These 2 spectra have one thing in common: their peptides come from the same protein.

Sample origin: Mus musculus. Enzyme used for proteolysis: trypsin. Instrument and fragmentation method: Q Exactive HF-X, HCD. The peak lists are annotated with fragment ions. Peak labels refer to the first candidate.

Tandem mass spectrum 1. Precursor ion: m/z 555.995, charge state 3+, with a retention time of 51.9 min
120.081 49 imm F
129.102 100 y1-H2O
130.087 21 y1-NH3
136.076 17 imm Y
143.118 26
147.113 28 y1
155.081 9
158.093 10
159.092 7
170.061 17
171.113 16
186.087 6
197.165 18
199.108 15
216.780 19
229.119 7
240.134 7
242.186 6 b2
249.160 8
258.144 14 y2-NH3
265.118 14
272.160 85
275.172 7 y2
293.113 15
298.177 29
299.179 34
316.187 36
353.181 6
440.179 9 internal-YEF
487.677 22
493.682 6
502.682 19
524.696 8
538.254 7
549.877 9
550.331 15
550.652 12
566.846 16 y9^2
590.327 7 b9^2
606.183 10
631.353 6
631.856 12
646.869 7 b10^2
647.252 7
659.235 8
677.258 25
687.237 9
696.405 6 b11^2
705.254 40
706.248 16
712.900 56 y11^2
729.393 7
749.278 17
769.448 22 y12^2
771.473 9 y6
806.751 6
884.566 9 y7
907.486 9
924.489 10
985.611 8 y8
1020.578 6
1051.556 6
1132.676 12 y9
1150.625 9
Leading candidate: KIYEFTLQRIVQK
Conf.: 99%

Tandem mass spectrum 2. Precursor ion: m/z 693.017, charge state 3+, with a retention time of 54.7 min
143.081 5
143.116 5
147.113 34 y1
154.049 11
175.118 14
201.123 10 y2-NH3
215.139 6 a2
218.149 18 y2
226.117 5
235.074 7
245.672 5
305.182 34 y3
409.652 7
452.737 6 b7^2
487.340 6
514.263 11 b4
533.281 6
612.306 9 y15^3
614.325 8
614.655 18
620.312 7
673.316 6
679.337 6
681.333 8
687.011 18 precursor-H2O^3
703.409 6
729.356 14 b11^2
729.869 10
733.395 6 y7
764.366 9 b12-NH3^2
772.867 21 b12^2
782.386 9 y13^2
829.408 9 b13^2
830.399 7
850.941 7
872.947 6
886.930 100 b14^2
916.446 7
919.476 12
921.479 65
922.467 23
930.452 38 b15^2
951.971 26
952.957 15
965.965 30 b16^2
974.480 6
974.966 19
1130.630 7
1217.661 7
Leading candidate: LERDFSRYNYLSLDSAK
Conf.: 99%

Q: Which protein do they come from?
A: Unconventional myosin-Ib (Myo1b, P46735).

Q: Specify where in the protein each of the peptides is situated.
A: LERDFSRYNYLSLDSAK (225-241), KIYEFTLQRIVQK (839-851).

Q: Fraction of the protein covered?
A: They account for 30 of the protein's 1107 residues (3%).